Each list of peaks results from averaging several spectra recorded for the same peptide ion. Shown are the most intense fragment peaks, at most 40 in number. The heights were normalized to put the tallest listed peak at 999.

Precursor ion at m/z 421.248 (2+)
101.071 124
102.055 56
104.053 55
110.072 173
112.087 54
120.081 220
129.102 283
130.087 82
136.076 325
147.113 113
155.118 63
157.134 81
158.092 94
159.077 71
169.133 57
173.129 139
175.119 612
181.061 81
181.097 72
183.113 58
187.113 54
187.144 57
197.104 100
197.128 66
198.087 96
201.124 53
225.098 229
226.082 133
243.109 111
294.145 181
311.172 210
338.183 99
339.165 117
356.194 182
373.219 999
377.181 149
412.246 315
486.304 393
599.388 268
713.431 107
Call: QNILPTR, probability 99%
Chemical formula: C36H64N12O11
Monoisotopic mass: 840.4818 Da
Backbone bonds with an ion: 5 of 6
Protein: Pantothenate kinase (coaA, P0A6I3)
Order not shown by the fragments: P5-T6
Fragment matches: y3 = 373.219, y1 = 175.119, y4 = 486.304, prec-18(2+) = 412.246, y5 = 599.388, b2-18 = 225.098, b3 = 356.194, b2-17 = 226.082, a1 = 101.071, b3-17 = 339.165, b2 = 243.109, y6 = 713.431, b3-18 = 338.183, y1-17 = 158.092, Imm-R-17 = 112.087

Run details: Biological source: Escherichia coli. The spectra were recorded with HCD fragmentation.